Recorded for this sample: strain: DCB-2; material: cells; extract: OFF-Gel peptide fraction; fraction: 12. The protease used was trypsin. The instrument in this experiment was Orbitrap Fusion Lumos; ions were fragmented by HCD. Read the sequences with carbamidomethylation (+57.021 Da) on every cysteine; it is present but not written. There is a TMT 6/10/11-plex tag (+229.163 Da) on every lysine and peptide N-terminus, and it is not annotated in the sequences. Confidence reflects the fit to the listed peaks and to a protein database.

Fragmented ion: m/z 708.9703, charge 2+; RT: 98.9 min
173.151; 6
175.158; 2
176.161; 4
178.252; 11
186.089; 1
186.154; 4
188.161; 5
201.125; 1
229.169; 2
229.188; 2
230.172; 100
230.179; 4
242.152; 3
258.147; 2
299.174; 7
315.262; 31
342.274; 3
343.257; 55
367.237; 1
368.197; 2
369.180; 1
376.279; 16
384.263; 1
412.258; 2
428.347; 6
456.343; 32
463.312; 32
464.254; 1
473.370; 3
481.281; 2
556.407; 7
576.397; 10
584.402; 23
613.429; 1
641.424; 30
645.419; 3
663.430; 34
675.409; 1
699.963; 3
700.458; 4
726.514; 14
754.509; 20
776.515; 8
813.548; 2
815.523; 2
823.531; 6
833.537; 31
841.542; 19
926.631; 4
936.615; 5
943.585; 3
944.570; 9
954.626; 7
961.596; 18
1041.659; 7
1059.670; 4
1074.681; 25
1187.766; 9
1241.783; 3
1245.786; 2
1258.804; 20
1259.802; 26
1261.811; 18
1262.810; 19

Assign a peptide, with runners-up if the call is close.
1. LLQGISISK: 99%

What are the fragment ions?
int(QG) at 186.089, int(IS) at 201.125, tag ion at 230.172, int(LQ) at 242.152, int(GIS) at 258.147, int(LQG) at 299.174, a(1) at 315.262, b(1) at 343.257, y(1) at 376.279, int(LQGI) at 412.258, a(2) at 428.347, b(2) at 456.343, y(2) at 463.312, a(3) at 556.407, y(3) at 576.397, b(3) at 584.402, a(4) at 613.429, b(4) at 641.424, y(4)-H2O at 645.419, y(4) at 663.430, p-H2O^2 at 699.963, p-NH3^2 at 700.458, a(5) at 726.514, b(5) at 754.509, y(5) at 776.515, a(6) at 813.548, y(6)-H2O at 815.523, b(6)-H2O at 823.531, y(6) at 833.537, b(6) at 841.542, a(7) at 926.631, b(7)-H2O at 936.615, y(7)-H2O at 943.585, y(7)-NH3 at 944.570, b(7) at 954.626, y(7) at 961.596, b(8) at 1041.659, y(8) at 1074.681

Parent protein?
Chromosome segregation ATPase-like protein (Dhaf_2035, B8FRF7), residues 692 to 700.

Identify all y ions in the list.
y1, y2, y3, y4, y5, y6, y7 and y8.

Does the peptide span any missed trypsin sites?
It has none.